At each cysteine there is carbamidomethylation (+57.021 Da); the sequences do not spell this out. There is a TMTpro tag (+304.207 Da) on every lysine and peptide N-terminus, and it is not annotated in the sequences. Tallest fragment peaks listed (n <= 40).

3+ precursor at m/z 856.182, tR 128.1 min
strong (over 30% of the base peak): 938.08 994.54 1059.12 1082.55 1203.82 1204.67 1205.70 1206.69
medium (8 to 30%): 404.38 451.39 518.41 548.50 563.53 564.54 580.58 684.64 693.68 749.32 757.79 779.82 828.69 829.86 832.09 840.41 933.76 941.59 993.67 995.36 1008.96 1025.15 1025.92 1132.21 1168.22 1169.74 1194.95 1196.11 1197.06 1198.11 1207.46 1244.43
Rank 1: VNPAAALEELEKIEK (99%)
Modified residues: only the fixed ones; Chemical formula: C97[13C]21H199N21[15N]6O34; Calculated monoisotopic mass: 2565.5199 Da; Intensity explained: 28%; Bond coverage: 9 of 14; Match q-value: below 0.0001; Taxon: Homo sapiens; Precursor neutral mass: 2565.524 Da
What each peak is:
mz,ion
451.39,y1+
580.58,y2+
693.68,y3+
684.64,y6++
749.32,y7++
1025.15,y13++
1082.55,y14++
404.38,b1+
518.41,b2+
828.69,b6+
941.59,b7+
994.54,b13++
563.53,y4++ or y2-NH3+

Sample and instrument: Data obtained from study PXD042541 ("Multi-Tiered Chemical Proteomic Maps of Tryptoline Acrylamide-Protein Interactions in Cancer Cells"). The biological source of the sample is Homo sapiens. Sample details: strain: Ramos; material: cells. Enzyme used for proteolysis: trypsin. Fragmentation: CID. Low-resolution MS/MS; allow 0.5 m/z on fragment masses.